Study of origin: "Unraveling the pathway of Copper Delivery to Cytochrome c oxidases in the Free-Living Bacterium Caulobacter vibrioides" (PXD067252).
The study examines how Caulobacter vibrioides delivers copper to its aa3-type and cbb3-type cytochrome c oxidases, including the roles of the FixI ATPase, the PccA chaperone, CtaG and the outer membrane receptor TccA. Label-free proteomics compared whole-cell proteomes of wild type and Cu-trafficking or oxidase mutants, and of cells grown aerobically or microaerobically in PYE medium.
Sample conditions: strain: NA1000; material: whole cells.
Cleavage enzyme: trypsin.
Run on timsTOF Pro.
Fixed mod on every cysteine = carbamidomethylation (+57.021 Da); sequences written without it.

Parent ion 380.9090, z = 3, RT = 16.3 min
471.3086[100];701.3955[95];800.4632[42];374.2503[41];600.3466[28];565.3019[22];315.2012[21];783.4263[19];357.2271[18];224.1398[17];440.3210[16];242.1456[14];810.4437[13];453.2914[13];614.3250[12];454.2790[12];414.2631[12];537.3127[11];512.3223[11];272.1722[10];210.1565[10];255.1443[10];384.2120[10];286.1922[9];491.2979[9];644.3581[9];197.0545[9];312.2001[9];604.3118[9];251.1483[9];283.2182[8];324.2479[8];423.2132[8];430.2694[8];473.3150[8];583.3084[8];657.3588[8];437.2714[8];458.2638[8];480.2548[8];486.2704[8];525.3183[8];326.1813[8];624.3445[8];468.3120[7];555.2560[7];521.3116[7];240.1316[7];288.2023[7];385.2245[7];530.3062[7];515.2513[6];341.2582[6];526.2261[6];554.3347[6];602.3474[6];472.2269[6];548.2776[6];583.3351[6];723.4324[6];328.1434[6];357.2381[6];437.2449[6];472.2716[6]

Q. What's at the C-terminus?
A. Arginine, written R.

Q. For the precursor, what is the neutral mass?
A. Computed: 1139.705 Da. Method: (m/z − 1.00728) × 3.

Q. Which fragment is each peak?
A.
374.2503: y3 +AKR
471.3086: y4 +P
600.3466: y5 +E
701.3955: y6 +T
800.4632: y7 +V
341.2582: b3 +VLK
440.3210: b4 +V
286.1922: y2-NH3
357.2271: y3-NH3
453.2914: y4-H2O
454.2790: y4-NH3
783.4263: y7-NH3
512.3223: y9-H2O++
458.2638: int KVTE

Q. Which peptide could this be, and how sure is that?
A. VLKVTEPAKR - 99%

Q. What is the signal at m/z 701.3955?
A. The peak at m/z 701.3955 is y6: the last 6 residues (TEPAKR), charge 1+.

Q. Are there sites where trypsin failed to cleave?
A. 2; cleavage was missed after K3 and K9.

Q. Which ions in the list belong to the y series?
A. y3, y4, y5, y6 and y7.